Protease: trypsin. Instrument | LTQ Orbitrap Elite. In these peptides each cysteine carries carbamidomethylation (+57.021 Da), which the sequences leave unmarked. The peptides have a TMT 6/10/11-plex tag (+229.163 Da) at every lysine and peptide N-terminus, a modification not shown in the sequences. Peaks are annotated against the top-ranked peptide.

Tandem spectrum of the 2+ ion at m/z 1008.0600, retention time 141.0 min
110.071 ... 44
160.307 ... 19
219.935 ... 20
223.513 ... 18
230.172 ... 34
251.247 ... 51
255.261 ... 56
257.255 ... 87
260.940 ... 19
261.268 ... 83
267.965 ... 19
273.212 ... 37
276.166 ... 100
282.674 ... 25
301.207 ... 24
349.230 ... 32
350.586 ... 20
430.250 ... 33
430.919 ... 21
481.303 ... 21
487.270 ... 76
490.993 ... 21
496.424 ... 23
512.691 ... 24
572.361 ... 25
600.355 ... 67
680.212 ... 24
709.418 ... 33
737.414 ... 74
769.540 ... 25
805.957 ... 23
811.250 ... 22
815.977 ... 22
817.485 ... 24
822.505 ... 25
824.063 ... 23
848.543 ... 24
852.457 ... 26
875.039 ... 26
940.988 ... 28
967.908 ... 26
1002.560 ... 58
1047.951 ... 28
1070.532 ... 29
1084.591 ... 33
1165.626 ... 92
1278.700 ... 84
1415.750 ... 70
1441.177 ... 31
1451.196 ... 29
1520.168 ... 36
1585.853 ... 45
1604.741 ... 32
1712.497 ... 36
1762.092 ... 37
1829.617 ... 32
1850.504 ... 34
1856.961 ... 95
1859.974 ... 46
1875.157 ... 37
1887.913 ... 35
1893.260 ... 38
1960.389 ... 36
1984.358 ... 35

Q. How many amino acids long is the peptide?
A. The peptide is 17 residues long.

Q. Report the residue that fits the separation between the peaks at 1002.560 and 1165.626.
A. Spacing 163.066 -> tyrosine (Y), residue mass 163.063.

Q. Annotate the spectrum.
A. imm H = 110.071, cleaved tag = 230.172, a1 = 273.212, y2 = 276.166, b1 = 301.207, b2 = 430.250, b3 = 487.270, a4 = 572.361, b4 = 600.355, a5 = 709.418, b5 = 737.414, y10 = 1002.560, b8 = 1084.591, y11 = 1165.626, y12 = 1278.700, y13 = 1415.750, y15 = 1585.853

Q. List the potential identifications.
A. AEGIHIYAVGIGLTDTR
Probability correct: 99%

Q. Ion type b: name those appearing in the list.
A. b1, b2, b3, b4, b5 and b8.

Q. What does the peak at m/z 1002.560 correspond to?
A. The ion at m/z 1002.560 is y10, corresponding to the last 10 residues (AVGIGLTDTR), charge 1+.

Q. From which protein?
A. Collagen, type VI, alpha (MGAL_10B022863, A0A8B6H779), residues 3931 to 3947.

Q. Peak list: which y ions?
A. y2, y10, y11, y12, y13 and y15.